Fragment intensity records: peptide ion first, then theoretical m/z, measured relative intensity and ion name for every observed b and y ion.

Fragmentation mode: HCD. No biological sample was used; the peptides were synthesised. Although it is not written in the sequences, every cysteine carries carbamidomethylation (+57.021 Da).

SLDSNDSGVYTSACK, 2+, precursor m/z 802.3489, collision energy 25
147.113 9 y1
201.123 42 b2
307.143 25 y2
316.150 38 b3
378.181 18 y3
403.182 14 b4
465.213 42 y4
517.225 7 b5
566.260 50 y5
601.261 3 y11++
632.252 21 b6
644.777 7 y12++
702.291 20 y13++
719.284 7 b7
729.324 100 y6
758.833 5 y14++
776.306 5 b8
828.392 15 y7
875.374 15 b9
885.413 57 y8
972.445 59 y9
1038.438 5 b10
1087.472 41 y10
1139.485 5 b11
1201.515 30 y11
1226.517 2 b12
1288.547 31 y12
1297.554 2 b13
1403.574 42 y13
1457.585 2 b14

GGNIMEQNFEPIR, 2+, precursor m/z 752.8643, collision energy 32
115.050 7 b2
175.119 17 y1
229.093 58 b3
288.203 1 y2
342.177 17 b4
385.256 58 y3
473.218 5 b5
514.298 17 y4
602.260 3 b6
661.367 16 y5
730.319 1 b7
775.410 27 y6
903.468 42 y7
1032.511 72 y8
1163.551 100 y9
1276.635 8 y10

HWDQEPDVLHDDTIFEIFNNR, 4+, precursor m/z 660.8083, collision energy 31
175.119 7 y1
324.146 19 b2
403.205 32 y3
550.273 100 y4
629.286 6 b10++
663.357 55 y5
696.274 15 b5
744.313 17 b12++
792.400 40 y6
794.837 53 b13++
851.379 21 b14++
924.913 15 b15++
939.468 18 y7
989.434 19 b16++
1120.506 15 b9

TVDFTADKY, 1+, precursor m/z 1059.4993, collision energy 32
201.123 31 b2
310.176 53 y2
316.150 100 b3
425.203 31 y3
463.219 21 b4
496.240 33 y4
564.266 20 b5
597.288 32 y5
635.304 6 b6
744.356 29 y6
750.330 11 b7
859.383 26 y7
878.425 4 b8

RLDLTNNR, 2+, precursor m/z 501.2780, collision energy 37
175.119 55 y1
270.192 10 b2
289.162 10 y2
385.219 100 b3
403.205 5 y3
498.303 40 b4
504.252 15 y4
599.351 25 b5
617.337 90 y5
713.394 30 b6
732.363 40 y6
827.437 20 b7
845.448 45 y7

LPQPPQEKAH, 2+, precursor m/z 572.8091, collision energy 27
156.077 28 y1
211.144 8 b2
227.114 5 y2
339.203 18 b3
403.711 18 y7++
436.255 2 b4
467.741 5 y8++
516.267 51 y9++
709.363 12 y6
790.409 1 b7
806.416 100 y7
934.474 6 y8
989.541 12 b9
1031.527 2 y9